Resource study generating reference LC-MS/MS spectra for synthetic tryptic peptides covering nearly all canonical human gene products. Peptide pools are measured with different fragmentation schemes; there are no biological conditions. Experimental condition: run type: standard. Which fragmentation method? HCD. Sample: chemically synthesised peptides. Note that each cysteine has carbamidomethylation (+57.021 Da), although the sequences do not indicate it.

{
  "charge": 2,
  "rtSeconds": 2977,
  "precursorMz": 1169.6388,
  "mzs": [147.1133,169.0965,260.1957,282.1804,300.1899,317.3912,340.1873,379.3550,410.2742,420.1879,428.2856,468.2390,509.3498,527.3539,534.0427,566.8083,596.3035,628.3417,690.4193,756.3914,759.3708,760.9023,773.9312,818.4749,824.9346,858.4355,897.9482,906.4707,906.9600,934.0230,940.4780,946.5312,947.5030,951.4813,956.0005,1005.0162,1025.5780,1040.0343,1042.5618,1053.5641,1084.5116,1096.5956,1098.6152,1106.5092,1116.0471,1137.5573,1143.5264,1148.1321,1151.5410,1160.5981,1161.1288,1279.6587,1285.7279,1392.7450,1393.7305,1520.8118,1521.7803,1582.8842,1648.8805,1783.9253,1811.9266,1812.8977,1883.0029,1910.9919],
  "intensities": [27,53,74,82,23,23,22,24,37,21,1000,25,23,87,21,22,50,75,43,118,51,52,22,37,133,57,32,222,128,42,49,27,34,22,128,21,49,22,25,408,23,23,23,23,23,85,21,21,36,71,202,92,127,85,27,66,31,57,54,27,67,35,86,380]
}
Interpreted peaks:
147.1133: y1
260.1957: y2
428.2856: y4
527.3539: y5
690.4193: y6
818.4749: y7
946.5312: y8
1285.7279: y11
1582.8842: y14
934.0230: y16²⁺
1098.6152: y19²⁺
628.3417: b6
756.3914: b7
940.4780: b9
1053.5641: b10
1279.6587: b12
1392.7450: b13
1520.8118: b14
760.9023: b14²⁺
1648.8805: b15
824.9346: b15²⁺
1811.9266: b16
906.4707: b16²⁺
1910.9919: b17
956.0005: b17²⁺
1040.0343: b19²⁺
1096.5956: b20²⁺
410.2742: y4-H2O
566.8083: b11-H2O²⁺
897.9482: b16-NH3²⁺
1025.5780: a10
1783.9253: a16
1883.0029: a17
1161.1288: prec-NH3²⁺
169.0965: int(PA)
282.1804: int(PAL)
340.1873: int(LPE)
420.1879: int(QQY)
596.3035: int(PELQQ)
759.3708: int(PELQQY)
Proposed peptide: AALSERQPSLPELQQYVPALK (0.99)
Modified residues: none; Calculated monoisotopic mass: 2337.2692 Da; Mass error: -2.6 ppm; Explained intensity: 83%; Bonds covered: 14 of 20; Order not fixed by the main ion series: L3-E5, P8-S9, P11-E12, P18-A19